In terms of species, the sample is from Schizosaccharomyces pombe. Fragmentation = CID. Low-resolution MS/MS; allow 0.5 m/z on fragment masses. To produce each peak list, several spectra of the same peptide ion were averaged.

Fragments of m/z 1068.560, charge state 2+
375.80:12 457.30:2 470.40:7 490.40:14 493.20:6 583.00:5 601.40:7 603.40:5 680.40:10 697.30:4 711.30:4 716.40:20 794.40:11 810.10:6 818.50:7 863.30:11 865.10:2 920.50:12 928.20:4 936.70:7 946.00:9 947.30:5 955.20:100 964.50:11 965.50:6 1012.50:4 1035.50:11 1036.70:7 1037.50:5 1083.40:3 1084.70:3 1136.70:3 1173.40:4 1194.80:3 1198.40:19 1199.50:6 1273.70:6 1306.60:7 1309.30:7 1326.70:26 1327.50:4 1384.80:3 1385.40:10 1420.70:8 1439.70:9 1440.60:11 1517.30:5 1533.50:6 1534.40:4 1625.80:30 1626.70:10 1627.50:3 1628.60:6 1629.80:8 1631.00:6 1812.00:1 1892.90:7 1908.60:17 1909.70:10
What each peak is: 490.40 is y4; 603.40 is y5 +L; 716.40 is y6 +L; 863.30 is y7 +F; 964.50 is y8 +T; 1035.50 is y9 +A; 1198.40 is y10 +Y; 1326.70 is y11 +Q; 1439.70 is y12 +I; 1625.80 is y13 +W; 1812.00 is y15 +SV; 955.20 is y16++ +P; 697.30 is b6; 1273.70 is b11; 1420.70 is b12 +F; 947.30 is y8-NH3; 946.00 is y16-H2O++; 493.20 is b5-H2O; 680.40 is b6-NH3; 920.50 is b8-H2O; 1083.40 is b9-H2O; 1084.70 is b9-NH3; 1629.80 is b14-NH3; 965.50 is y8 isotope; 1036.70 is y9 isotope; 1199.50 is y10 isotope; 1327.50 is y11 isotope; 1626.70 is y13 isotope; 1631.00 is b14-NH3 isotope
Shortlist:
1) QVPSVWIQYATFLLNNDK (prob. 99%)
Formula: C100H150N24O28
Monoisotopic mass: 2135.1051 Da
Source protein: rRNA biogenesis protein rrp5 (rrp5, O74835)
Location: 1544-1561
Species: Schizosaccharomyces pombe